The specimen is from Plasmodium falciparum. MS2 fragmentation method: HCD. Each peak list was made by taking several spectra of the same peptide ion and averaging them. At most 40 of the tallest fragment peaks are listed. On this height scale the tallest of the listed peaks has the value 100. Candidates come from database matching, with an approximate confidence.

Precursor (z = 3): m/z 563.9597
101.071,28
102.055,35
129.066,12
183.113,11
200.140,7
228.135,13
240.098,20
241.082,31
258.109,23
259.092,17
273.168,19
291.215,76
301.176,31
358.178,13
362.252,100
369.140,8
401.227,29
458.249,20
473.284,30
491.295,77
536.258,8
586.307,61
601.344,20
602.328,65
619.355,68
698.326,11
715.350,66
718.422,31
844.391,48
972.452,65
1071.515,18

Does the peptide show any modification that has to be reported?
Yes, the peptide carries an iTRAQ 4-plex tag on the N-terminus and an iTRAQ 4-plex tag on K12.

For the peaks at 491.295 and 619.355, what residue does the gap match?
The gap is 128.060, which matches glutamine (Q), residue mass 128.059.

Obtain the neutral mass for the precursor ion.
Applying (m/z − 1.00728) × 3 yields 1688.857 Da.

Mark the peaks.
{"y1 +K(itraq4)": 291.215, "y2 +A": 362.252, "y3 +E": 491.295, "y4 +Q": 619.355, "y5 +V": 718.422, "b1 +(itraq4)-Q": 273.168, "b2 +Q": 401.227, "b3 +G": 458.249, "b4 +Q": 586.307, "b5 +E": 715.350, "b6 +E": 844.391, "b7 +Q": 972.452, "b8 +V": 1071.515, "y3-H2O": 473.284, "y4-H2O": 601.344, "y4-NH3": 602.328, "y4-H2O++": 301.176, "b5-NH3": 698.326, "int QV-CO": 200.140, "int QV": 228.135, "int QE-H2O": 240.098, "int EE-H2O": 241.082, "int QE": 258.109, "int EE": 259.092, "Imm-Q": 101.071, "Imm-E": 102.055}

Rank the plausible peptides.
(itraq4)-QQGQEEQVQEAK(itraq4) (confidence 99%)

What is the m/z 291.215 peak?
m/z 291.215 is due to y1, that is, the last residue (K), charge 1+.

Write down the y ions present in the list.
y1, y2, y3, y4 and y5.

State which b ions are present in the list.
b1, b2, b3, b4, b5, b6, b7 and b8.